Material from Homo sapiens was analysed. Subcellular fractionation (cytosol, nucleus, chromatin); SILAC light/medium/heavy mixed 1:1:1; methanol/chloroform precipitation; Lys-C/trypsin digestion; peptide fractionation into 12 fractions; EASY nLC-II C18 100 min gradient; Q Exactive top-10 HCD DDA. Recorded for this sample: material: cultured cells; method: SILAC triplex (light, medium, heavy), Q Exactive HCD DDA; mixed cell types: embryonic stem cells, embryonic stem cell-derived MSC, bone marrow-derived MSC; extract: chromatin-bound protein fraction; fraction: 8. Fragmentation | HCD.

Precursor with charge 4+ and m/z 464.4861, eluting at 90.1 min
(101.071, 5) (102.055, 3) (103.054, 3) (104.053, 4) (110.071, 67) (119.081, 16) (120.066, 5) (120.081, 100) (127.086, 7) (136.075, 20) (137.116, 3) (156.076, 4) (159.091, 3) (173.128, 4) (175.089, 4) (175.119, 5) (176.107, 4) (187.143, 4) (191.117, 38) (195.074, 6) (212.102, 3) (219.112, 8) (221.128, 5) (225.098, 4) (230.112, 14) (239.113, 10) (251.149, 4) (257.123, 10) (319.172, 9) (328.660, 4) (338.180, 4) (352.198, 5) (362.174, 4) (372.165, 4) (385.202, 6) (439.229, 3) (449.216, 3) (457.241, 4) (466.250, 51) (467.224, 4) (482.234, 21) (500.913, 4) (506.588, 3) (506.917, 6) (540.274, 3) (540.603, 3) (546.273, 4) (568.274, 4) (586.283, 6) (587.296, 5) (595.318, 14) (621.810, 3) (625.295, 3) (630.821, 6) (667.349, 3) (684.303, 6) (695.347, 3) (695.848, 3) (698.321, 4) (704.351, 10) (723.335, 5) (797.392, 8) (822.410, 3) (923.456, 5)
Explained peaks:
mz,ion
120.066,y1 +T
257.123,y2 +H
457.241,y4 +SI
586.283,y5 +E
723.335,y6 +H
362.174,y6++
822.410,y7 +V
923.456,y8 +T
587.296,y10++ +HL
630.821,y11++ +S
704.351,y12++ +F
546.273,y14+++ +TQ
219.112,b2 +AF
102.055,y1-H2O
239.113,y2-H2O
352.198,y3-H2O
439.229,y4-H2O
568.274,y5-H2O
621.810,y11-H2O++
695.347,y12-H2O++
191.117,a2
212.102,internal TQ-H2O
225.098,internal SH
230.112,internal TQ
251.149,internal HL
338.180,internal SHL
372.165,internal FSH
467.224,internal TVHE
101.071,immonium Q
110.071,immonium H
120.081,immonium F
695.848,y12-H2O++ M+1
First choice: AFTQFSHLTVHESIHT
Conf.: 0.90
Also possible: none close
Modifications: none; Elemental formula: C84H123N23O25; Theoretical neutral mass: 1853.9060 Da; Mass error: +5.0 ppm; Taxon: Homo sapiens
Likely co-fragmented peptide: VGDHQFLLYSGR, charge 3, m/z 464.58; its peaks: y1 175.119, y3 319.172, y4 482.234, y5 595.318, b7 797.392